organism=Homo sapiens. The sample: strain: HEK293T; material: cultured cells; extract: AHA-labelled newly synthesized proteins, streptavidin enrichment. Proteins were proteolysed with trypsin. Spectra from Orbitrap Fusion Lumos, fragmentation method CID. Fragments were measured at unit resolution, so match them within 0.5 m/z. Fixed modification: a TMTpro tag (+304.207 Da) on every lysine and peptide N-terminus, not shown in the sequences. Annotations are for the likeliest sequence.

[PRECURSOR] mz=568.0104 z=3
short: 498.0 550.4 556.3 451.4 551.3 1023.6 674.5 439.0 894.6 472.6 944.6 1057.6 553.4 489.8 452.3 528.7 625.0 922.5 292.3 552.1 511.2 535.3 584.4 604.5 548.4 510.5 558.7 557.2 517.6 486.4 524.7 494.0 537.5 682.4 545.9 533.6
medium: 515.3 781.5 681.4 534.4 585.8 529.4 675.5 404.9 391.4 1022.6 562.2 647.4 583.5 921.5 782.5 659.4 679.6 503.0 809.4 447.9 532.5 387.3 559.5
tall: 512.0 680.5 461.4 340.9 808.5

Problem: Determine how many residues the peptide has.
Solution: Number of residues: 13.

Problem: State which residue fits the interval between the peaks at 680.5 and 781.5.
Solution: Between the peaks lies a gap of 101.0, matching threonine (T), for which the residue mass is 101.0.

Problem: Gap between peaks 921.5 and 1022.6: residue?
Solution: The step is 101.1; threonine (T) has residue mass 101.0 and matches it.

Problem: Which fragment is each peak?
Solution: [(512.0, "b7++"), (680.5, "y6"), (461.4, "b6++"), (340.9, "y6++"), (808.5, "b5"), (515.3, "b3-NH3"), (781.5, "y7"), (681.4, "y6 iso1"), (585.8, "y10++"), (404.9, "b5++"), (391.4, "y7++"), (1022.6, "b7"), (562.2, "p-H2O+++"), (583.5, "y5"), (921.5, "b6"), (782.5, "y7 iso1"), (679.6, "b4"), (809.4, "b5 iso1"), (447.9, "y8++"), (532.5, "b3"), (387.3, "y3"), (894.6, "y8"), (922.5, "b6 iso1"), (584.4, "y5 iso1"), (533.6, "b3 iso1")]

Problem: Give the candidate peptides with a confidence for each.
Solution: LGGFEITPPVVLR, probability 99%